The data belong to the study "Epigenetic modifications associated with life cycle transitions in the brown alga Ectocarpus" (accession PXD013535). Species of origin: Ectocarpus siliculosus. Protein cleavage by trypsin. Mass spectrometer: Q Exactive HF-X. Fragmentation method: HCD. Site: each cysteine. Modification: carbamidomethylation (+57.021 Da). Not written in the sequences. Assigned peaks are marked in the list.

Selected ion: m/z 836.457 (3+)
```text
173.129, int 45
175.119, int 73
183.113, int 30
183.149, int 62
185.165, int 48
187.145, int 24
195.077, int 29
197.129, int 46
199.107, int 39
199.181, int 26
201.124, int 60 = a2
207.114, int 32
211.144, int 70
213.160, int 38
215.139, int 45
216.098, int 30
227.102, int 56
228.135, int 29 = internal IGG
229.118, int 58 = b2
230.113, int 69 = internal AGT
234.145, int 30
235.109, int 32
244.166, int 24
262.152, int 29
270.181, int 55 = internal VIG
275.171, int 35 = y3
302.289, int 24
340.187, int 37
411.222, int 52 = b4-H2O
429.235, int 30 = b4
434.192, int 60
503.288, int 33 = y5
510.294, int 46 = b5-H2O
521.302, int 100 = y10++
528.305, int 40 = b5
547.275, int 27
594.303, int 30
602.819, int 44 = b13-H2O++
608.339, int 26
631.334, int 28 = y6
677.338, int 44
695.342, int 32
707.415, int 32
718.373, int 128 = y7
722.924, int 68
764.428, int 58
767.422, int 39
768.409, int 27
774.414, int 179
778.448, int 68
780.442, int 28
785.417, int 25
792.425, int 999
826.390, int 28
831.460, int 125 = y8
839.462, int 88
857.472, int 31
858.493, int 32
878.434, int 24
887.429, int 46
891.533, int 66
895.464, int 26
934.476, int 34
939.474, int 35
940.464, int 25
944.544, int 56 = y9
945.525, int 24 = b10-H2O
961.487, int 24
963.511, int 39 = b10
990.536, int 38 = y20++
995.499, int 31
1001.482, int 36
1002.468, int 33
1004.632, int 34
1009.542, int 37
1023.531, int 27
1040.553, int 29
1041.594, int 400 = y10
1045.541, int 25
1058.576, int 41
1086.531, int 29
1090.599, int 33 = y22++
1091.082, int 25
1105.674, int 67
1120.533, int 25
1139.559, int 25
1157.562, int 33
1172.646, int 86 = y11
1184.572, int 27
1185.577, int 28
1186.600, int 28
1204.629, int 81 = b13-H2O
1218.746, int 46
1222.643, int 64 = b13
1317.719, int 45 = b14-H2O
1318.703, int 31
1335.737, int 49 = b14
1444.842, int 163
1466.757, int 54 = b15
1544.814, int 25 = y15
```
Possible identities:
1. LDVTVIGGHAGTTIMPLLSQVEGAK (prob. 0.99)
Mods: none; Formula: C110H187N29O35S; Calculated monoisotopic mass: 2506.3465 Da; Cleavages seen: 14 of 24; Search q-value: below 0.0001